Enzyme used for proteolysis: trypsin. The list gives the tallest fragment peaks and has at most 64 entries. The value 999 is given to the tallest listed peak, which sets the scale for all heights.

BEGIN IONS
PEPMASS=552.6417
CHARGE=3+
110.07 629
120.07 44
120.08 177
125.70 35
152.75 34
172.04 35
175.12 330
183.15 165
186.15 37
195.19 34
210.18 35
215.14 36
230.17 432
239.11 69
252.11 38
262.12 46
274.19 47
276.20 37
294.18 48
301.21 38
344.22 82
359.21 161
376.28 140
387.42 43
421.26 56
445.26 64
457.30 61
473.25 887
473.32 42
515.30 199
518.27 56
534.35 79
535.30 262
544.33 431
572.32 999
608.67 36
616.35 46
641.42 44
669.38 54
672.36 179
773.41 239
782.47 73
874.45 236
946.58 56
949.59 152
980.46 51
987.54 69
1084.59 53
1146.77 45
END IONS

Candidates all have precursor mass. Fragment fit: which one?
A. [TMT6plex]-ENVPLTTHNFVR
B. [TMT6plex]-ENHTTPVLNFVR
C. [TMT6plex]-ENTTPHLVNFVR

A.

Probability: 0.99
Interpreted peaks:
572.32,b3
473.25,b2
110.07,imm H
230.17,intact tag
544.33,a3
175.12,y1
535.30,y4
773.41,y6
874.45,y7
672.36,y5
120.08,imm F
359.21,b1
782.47,b5
239.11,int(TH)
987.54,y8
445.26,a2
518.27,y4-NH3
421.26,y3
669.38,b4
1084.59,y9
274.19,y2
262.12,int(NF)
252.11,int(HN)